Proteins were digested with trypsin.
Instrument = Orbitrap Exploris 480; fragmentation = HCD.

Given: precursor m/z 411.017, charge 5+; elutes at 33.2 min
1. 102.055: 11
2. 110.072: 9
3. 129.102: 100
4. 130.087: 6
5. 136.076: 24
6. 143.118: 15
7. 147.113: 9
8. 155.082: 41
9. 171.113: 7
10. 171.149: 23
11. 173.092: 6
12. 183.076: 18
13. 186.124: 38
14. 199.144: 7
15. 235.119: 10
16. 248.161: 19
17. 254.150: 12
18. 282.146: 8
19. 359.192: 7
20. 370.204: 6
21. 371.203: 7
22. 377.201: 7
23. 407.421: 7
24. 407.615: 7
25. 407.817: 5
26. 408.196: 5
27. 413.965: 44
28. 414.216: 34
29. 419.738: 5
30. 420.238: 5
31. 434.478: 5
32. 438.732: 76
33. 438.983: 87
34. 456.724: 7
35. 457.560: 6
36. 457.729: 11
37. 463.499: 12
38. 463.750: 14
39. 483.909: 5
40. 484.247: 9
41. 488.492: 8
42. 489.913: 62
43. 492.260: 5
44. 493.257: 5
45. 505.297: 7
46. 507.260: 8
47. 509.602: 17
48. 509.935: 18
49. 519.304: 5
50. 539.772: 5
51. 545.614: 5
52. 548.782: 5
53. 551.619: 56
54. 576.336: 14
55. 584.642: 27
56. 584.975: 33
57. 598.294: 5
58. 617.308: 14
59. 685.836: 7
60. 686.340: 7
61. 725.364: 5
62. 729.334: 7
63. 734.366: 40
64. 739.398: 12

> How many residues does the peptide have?
18 amino acid residues.

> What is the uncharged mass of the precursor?
Mass (neutral) 2050.049 Da, computed as (m/z − 1.00728) × 5.

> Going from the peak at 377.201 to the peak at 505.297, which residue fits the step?
Spacing 128.096 -> lysine (K), residue mass 128.095.

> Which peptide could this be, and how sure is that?
* EAVVGKPHHEEVYAKETK (secure, 99%)

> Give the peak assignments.
a1 102.055; imm H 110.072; y1-H2O 129.102; y1-NH3 130.087; imm Y 136.076; y1 147.113; a2 173.092; b2-H2O 183.076; y2 248.161; b3-H2O 282.146; y3-H2O 359.192; y6++ 370.204; y3 377.201; prec-NH3^5 407.615; prec-NH3^5 M+1 407.817; y7++ 419.738; int. GKPH 420.238; y11+++ 457.560; y12+++ 489.913; y4 505.297; y9-H2O++ 539.772; y9++ 548.782; y14+++ 551.619; y5 576.336; y15+++ 584.642; y15+++ M+1 584.975; b11-H2O++ 598.294; y10++ 617.308; y11++ 685.836; y11++ M+1 686.340; y12-H2O++ 725.364; int. PHHEEV 729.334; y12++ 734.366; y6 739.398

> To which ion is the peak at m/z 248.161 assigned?
m/z 248.161: y2, the last 2 residues (TK), charge 1+.